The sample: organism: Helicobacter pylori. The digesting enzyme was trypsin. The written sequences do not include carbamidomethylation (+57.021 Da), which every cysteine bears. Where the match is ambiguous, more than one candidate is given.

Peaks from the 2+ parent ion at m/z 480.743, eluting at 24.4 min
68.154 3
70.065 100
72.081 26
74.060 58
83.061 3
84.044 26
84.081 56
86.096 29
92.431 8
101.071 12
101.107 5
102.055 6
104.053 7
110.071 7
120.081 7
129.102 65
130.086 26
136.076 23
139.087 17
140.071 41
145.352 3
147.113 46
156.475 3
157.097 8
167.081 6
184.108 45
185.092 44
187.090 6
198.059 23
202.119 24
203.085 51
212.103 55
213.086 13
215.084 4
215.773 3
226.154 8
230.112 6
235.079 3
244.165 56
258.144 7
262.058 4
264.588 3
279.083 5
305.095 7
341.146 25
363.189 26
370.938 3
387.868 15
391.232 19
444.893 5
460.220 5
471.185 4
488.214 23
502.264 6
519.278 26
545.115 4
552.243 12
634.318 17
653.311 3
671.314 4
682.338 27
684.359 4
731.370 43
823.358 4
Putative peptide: QTPNEFPK (confident, 98%)
Modified residues: none
Elemental formula: C43H65N11O14
Monoisotopic mass: 959.4712 Da
Intensity explained: 58%
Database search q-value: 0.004
Taxon: Helicobacter pylori
Measured neutral mass: 959.471 Da
Residues the ladder does not order: Q1-T2, N4-E5
Peak annotations:
68.154 3 n/a
70.065 100 P immonium
72.081 26 n/a
74.060 58 T immonium
83.061 3 n/a
84.044 26 E-H2O immonium
84.081 56 K-NH3 immonium
86.096 29 n/a
92.431 8 n/a
101.071 12 a1
101.107 5 K immonium
102.055 6 E immonium
104.053 7 n/a
110.071 7 n/a
120.081 7 F immonium
129.102 65 y1-H2O
130.086 26 y1-NH3
136.076 23 n/a
139.087 17 n/a
140.071 41 n/a
145.352 3 n/a
147.113 46 y1
156.475 3 n/a
157.097 8 n/a
167.081 6 n/a
184.108 45 n/a
185.092 44 n/a
187.090 6 n/a
198.059 23 n/a
202.119 24 a2
203.085 51 n/a
212.103 55 b2-H2O
213.086 13 b2-NH3
215.084 4 n/a
215.773 3 n/a
226.154 8 y2-H2O
230.112 6 b2
235.079 3 n/a
244.165 56 y2
258.144 7 n/a
262.058 4 n/a
264.588 3 n/a
279.083 5 n/a
305.095 7 n/a
341.146 25 internal PNE
363.189 26 n/a
370.938 3 n/a
387.868 15 n/a
391.232 19 y3
444.893 5 n/a
460.220 5 n/a
471.185 4 n/a
488.214 23 internal PNEF
502.264 6 y4-H2O
519.278 26 n/a
545.115 4 n/a
552.243 12 b5-H2O
634.318 17 y5
653.311 3 n/a
671.314 4 n/a
682.338 27 n/a
684.359 4 n/a
731.370 43 y6
823.358 4 n/a